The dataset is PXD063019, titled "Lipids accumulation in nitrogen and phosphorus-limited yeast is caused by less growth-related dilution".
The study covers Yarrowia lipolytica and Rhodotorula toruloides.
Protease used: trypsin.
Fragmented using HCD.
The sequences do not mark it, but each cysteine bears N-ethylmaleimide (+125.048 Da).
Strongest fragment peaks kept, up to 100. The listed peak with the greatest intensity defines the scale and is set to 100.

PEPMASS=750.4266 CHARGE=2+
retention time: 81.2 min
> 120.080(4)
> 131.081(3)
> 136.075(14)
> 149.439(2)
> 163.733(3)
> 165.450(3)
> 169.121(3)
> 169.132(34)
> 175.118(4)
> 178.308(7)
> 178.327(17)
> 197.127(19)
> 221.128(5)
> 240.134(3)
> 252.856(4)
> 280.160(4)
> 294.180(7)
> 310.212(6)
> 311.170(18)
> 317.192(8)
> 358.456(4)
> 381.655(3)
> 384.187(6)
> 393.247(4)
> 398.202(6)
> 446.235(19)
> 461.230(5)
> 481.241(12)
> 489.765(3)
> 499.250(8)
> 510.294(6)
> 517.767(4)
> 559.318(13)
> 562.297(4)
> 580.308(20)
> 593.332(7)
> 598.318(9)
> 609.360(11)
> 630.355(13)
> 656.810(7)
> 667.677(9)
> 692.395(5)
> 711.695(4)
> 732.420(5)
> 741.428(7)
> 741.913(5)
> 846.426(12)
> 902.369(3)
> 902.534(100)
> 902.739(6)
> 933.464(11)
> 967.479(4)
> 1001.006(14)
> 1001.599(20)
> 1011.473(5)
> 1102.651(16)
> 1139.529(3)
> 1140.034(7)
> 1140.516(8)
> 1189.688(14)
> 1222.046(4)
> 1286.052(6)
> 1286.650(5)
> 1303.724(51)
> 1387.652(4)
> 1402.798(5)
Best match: PVNSTVPIVAEVFK, probability 99%
Molecular formula: C70H114N16O20
Mass error: -0.6 ppm
Cleavages seen: 10 of 13
Precursor neutral mass: 1498.839 Da
Order taken from the database: P7-I8, A10-E11, F13-K14
Ion assignments:
- 294.180: y2
- 393.247: y3
- 593.332: y5
- 692.395: y6
- 902.534: y8
- 1001.599: y9
- 1102.651: y10
- 1189.688: y11
- 1303.724: y12
- 1402.798: y13
- 197.127: b2
- 311.170: b3
- 398.202: b4
- 499.250: b5
- 598.318: b6
- 481.241: b5-H2O
- 580.308: b6-H2O
- 169.132: a2
- 741.428: parent-H2O(2+)
- 741.913: parent-NH3(2+)
- 310.212: int. VPI
- 510.294: int. PIVAE
- 609.360: int. PIVAEV
- 120.080: Imm-F